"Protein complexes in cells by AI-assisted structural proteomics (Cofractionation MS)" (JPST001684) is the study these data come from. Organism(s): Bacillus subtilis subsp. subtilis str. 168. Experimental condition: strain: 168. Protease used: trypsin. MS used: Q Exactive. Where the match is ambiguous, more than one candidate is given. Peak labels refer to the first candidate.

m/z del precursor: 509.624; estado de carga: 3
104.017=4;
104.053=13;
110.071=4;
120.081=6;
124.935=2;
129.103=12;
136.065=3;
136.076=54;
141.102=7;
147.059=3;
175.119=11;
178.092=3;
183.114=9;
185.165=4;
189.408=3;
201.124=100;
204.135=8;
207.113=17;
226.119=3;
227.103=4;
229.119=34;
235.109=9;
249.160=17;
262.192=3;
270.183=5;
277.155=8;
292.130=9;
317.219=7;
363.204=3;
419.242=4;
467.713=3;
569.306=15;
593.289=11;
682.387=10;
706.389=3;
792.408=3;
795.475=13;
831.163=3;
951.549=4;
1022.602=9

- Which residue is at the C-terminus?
  Residue: lysine (K).

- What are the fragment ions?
  110.071 (imm. H), 129.103 (y1-H2O), 136.076 (imm. Y), 201.124 (a2), 204.135 (y2), 207.113 (YA-CO internal), 229.119 (b2), 235.109 (YA internal), 249.160 (LY-CO internal), 270.183 (GVI internal), 277.155 (LY internal), 292.130 (YAG internal), 317.219 (y3), 569.306 (y5), 682.387 (y6), 795.475 (y7), 1022.602 (y10)

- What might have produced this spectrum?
  DLLYAGVILHDLGK [secure]

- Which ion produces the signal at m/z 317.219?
  m/z 317.219 = y3; the last 3 residues (LGK), charge 1+.

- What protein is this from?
  3'-5' exoribonuclease YhaM (yhaM, O07521), residues 184 to 197.